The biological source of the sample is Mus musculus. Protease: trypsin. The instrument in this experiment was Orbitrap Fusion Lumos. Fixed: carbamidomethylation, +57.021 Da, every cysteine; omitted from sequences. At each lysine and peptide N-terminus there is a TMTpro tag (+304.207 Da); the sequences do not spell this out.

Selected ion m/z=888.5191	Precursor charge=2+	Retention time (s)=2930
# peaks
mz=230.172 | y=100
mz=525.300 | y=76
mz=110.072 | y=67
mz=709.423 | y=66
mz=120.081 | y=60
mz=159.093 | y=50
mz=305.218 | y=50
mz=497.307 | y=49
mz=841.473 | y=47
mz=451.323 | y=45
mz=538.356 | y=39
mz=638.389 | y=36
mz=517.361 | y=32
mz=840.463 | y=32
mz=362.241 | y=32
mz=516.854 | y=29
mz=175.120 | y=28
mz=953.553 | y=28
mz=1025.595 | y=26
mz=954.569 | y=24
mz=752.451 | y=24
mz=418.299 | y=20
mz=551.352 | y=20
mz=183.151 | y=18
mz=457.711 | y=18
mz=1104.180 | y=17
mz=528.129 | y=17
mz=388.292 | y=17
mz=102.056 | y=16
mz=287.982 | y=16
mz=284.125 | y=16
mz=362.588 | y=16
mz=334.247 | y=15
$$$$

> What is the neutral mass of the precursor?
1775.024 Da, the result of (m/z minus 1.00728) times 2.

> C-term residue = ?
That is lysine (K).

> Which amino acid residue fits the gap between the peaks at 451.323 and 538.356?
The residue matching the gap of 87.033 is serine (S), residue mass 87.032.

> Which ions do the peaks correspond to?
  305.218 tag ion
  334.247 a1
  362.241 b1
  451.323 y1
  497.307 a2
  525.300 b2
  538.356 y2
  638.389 b3
  709.423 b4
  752.451 y4
  840.463 b5
  953.553 b6

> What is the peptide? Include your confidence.
GYIAMLAVDSK
P(correct): 99%